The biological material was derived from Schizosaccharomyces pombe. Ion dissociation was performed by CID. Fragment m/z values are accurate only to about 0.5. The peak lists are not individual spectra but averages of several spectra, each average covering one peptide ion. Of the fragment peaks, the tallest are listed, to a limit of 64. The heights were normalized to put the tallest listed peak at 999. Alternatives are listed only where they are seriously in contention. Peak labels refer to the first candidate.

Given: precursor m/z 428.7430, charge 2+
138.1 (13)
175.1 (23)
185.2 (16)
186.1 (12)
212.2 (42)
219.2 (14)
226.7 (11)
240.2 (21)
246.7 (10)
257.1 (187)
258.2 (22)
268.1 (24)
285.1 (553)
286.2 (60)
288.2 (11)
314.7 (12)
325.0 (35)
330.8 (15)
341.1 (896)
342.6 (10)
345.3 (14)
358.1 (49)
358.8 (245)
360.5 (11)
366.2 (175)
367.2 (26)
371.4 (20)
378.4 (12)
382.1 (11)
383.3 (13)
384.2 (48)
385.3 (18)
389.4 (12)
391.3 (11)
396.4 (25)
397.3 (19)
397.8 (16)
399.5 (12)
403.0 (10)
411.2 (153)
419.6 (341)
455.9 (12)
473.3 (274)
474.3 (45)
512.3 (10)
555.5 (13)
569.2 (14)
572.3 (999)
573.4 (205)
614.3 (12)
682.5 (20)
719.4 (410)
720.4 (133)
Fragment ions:
m/z 175.1: y1 +R
m/z 473.3: y4 +GQL
m/z 572.3: y5 +V
m/z 719.4: y6 +F
m/z 285.1: b2 +HF
m/z 384.2: b3 +V
m/z 682.5: b6 +GQL
m/z 268.1: b2-NH3
m/z 366.2: b3-H2O
m/z 257.1: a2
m/z 419.6: p-H2O++
m/z 385.3: b3 iso1
m/z 474.3: y4 iso1
m/z 573.4: y5 iso1
m/z 720.4: y6 iso1
Peptide: HFVGQLR
Probability: 0.98
Calculated monoisotopic mass: 855.4715 Da | Backbone bonds with an ion: 4 of 6 | Source protein: Probable lysophospholipase 2 (plb2, Q9UTH5) | Taxon: Schizosaccharomyces pombe | Residues the ladder does not order: G4-L6